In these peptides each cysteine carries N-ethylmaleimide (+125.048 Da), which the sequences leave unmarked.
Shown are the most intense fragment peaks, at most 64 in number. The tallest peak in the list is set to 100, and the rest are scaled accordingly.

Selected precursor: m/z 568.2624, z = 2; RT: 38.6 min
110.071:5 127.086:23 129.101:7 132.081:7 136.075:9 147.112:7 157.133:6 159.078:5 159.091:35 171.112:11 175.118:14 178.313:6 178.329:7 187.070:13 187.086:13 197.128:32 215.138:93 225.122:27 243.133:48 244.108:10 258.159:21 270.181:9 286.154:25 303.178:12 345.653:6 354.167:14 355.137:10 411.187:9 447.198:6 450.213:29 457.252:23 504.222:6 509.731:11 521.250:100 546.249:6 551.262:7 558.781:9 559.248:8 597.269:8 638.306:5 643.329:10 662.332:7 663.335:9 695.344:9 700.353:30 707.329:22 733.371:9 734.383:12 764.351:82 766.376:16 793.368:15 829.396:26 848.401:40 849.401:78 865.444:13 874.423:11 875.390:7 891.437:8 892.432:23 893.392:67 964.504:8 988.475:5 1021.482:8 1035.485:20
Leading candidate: ELEGWAM(ox)QR
Reliability: 99%
Could also be: none
Calculated mass: 1134.5128 Da
Precursor error: -2.2 ppm
Explained intensity: 59%
Cleavages seen: 7 of 8
Identified fragments: 175.12 y1, 303.18 y2, 450.21 y3, 521.25 y4, 707.33 y5, 354.17 y5++, 764.35 y6, 893.39 y7, 447.20 y7++, 243.13 b2, 286.15 y2-NH3, 457.25 y4-CH4SO, 504.22 y4-NH3, 643.33 y5-CH4SO, 345.65 y5-NH3++, 700.35 y6-CH4SO, 829.40 y7-CH4SO, 875.39 y7-H2O, 988.48 y8-H2O, 225.12 b2-H2O, 411.19 b4-H2O, 597.27 b5-H2O, 215.14 a2, 159.08 internal-EG-CO, 187.07 internal-EG, 244.11 internal-GW, 159.09 imm. W
Probable co-eluting peptide: VWDASEVEAK/2 at m/z 567.28, with 147.11 y1, 559.25 b5, 662.33 y6, 733.37 y7, 848.40 y8

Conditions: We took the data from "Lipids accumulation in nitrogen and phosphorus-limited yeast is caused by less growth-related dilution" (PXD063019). Species listed for the study: Yarrowia lipolytica and Rhodotorula toruloides. Sample details: strain: IFO0880; material: cells; method: label-free data-dependent acquisition, Orbitrap Fusion Lumos. The proteins underwent trypsin digestion. The peptide ions were fragmented by HCD.